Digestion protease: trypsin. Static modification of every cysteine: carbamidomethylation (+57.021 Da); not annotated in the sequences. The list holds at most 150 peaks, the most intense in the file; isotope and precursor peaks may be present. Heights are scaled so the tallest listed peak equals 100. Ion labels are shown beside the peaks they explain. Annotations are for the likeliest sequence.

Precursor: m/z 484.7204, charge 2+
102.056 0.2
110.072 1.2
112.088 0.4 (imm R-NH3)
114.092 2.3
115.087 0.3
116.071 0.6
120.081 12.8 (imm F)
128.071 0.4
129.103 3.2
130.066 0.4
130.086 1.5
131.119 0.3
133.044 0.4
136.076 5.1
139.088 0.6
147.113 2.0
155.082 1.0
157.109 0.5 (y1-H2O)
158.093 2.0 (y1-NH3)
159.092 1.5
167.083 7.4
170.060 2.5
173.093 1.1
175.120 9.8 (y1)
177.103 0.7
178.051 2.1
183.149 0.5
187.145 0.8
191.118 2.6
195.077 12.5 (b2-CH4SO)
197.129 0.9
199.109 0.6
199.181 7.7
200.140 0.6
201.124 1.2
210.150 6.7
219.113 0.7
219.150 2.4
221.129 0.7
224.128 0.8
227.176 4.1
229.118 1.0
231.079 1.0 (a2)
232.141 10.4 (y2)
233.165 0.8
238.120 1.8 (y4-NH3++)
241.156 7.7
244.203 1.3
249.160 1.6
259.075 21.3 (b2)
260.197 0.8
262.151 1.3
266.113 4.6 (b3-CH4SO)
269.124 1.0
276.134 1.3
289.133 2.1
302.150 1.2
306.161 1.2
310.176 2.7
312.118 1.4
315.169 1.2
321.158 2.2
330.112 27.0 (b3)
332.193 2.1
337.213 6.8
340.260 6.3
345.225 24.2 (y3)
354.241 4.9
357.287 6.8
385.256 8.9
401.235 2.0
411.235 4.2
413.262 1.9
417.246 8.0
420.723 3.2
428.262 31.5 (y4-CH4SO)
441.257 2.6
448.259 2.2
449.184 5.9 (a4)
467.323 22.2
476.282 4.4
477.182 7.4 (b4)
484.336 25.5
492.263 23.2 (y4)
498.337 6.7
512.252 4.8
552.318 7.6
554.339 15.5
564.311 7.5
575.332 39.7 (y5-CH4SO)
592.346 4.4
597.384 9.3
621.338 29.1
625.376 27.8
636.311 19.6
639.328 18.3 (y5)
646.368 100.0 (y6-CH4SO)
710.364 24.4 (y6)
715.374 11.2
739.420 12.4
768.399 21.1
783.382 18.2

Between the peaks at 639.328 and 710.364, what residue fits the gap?
They sit 71.036 apart, and that matches alanine (A) (residue mass 71.037).

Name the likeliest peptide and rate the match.
[Gln->pyro-Glu]-QM[Oxidation]AFM[Oxidation]LGR
ID confidence: secure
Runners-up: none
Likely co-fragmented peptide: EAFGFIER/2 at m/z 484.75, with 417.246 y3, 564.311 y4, 621.338 y5, 768.399 y6